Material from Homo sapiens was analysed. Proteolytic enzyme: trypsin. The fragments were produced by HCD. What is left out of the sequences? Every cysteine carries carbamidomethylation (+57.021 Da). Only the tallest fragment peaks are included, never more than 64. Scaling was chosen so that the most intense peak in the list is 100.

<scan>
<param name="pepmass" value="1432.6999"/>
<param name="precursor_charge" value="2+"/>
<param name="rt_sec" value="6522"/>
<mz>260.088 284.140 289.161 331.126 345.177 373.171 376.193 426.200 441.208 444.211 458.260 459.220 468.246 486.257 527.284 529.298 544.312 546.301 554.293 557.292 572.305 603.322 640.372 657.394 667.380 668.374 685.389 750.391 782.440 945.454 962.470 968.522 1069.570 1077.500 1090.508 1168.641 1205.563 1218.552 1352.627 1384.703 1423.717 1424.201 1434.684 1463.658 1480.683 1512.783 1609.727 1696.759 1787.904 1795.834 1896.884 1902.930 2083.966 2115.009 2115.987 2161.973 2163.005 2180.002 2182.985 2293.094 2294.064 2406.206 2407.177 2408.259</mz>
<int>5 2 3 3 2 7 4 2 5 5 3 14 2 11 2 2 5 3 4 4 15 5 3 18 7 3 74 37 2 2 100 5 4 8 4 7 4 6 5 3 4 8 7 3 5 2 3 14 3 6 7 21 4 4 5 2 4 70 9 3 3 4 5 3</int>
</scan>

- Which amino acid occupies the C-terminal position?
  It is arginine (R).

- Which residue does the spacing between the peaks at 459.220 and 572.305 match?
  Gap of 113.085 observed, consistent with residue mass 113.084 for leucine or isoleucine (L/I).

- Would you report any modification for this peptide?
  None.

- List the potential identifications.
  * KASGDLIPWTVSEQFQDPDFGGLSGGR (confident, 99%)

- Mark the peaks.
  internal SGD (260.09), internal PW (284.14), y3 (289.16), internal ASGD (331.13), internal SGDL (373.17), y4 (376.19), b5-H2O (441.21), internal VSEQ (444.21), b5 (459.22), a6 (544.31), y6 (546.30), b6-H2O (554.29), b6 (572.31), y7 (603.32), a7 (657.39), b7-H2O (667.38), b7 (685.39), y8 (750.39), b8 (782.44), y10 (962.47), b9 (968.52), b10 (1069.57), y11 (1077.50), y20(2+) (1090.51), b11 (1168.64), y12 (1205.56), y13 (1352.63), b13 (1384.70), y14-NH3 (1463.66), y14 (1480.68), b14 (1512.78), y15 (1609.73), y16 (1696.76), b16 (1787.90), y17 (1795.83), y18 (1896.88), b17 (1902.93), b19 (2115.01), y20 (2180.00), y21 (2293.09)

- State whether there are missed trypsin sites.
  The number of missed sites is 1: after K1.

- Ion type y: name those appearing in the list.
  y3, y4, y6, y7, y8, y10, y11, y12, y13, y14, y15, y16, y17, y18, y20 and y21.

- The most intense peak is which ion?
  For m/z 962.470, the assignment is y10: the last 10 residues (PDFGGLSGGR), charge 1+.